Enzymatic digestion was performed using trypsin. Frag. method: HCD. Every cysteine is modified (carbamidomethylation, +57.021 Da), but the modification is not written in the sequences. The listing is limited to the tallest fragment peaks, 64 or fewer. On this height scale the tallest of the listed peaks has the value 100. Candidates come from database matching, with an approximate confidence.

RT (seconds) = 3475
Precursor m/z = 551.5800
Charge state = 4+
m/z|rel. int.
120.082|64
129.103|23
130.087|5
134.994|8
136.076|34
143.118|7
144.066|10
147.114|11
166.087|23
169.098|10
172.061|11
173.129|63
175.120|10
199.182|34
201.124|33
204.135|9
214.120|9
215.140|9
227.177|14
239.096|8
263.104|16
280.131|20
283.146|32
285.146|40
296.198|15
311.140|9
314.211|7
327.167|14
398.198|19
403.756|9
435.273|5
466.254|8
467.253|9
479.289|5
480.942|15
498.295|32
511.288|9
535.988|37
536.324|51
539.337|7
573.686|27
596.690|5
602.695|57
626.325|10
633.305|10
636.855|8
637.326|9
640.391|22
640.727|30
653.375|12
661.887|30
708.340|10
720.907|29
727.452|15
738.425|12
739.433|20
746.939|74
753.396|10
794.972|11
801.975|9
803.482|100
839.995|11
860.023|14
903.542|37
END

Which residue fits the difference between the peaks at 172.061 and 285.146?
The distance between the peaks is 113.085, which fits the residue mass of leucine or isoleucine (L/I), 113.084.

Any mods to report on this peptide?
Yes, the peptide carries acetylation on the N-terminus.

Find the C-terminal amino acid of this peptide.
Lysine, symbol K.

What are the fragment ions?
m/z 147.114: y1
m/z 204.135: y2
m/z 661.887: y11^2
m/z 479.289: y12^3
m/z 746.939: y13^2
m/z 498.295: y13^3
m/z 803.482: y14^2
m/z 535.988: y14^3
m/z 860.023: y15^2
m/z 573.686: y15^3
m/z 903.542: y16^2
m/z 602.695: y16^3
m/z 640.391: y17^3
m/z 172.061: b1
m/z 285.146: b2
m/z 129.103: y1-H2O
m/z 130.087: y1-NH3
m/z 653.375: y11-NH3^2
m/z 738.425: y13-NH3^2
m/z 794.972: y14-NH3^2
m/z 467.253: b4-H2O
m/z 144.066: a1
m/z 173.129: int. LS-CO
m/z 199.182: int. IL-CO
m/z 201.124: int. LS
m/z 227.177: int. IL
m/z 296.198: int. ILS-H2O
m/z 314.211: int. ILS
m/z 536.324: y14^3 isotope
m/z 640.727: y17^3 isotope

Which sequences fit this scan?
[Acetyl]-EILSILGLPHRPRPHLQGK
Probability correct: 99%

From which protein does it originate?
Bone morphogenetic protein 7 (BMP7, P18075), residues 57 to 75.

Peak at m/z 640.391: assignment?
The m/z 640.391 peak is y17^3, meaning the last 17 residues (LSILGLPHRPRPHLQGK), charge 3+.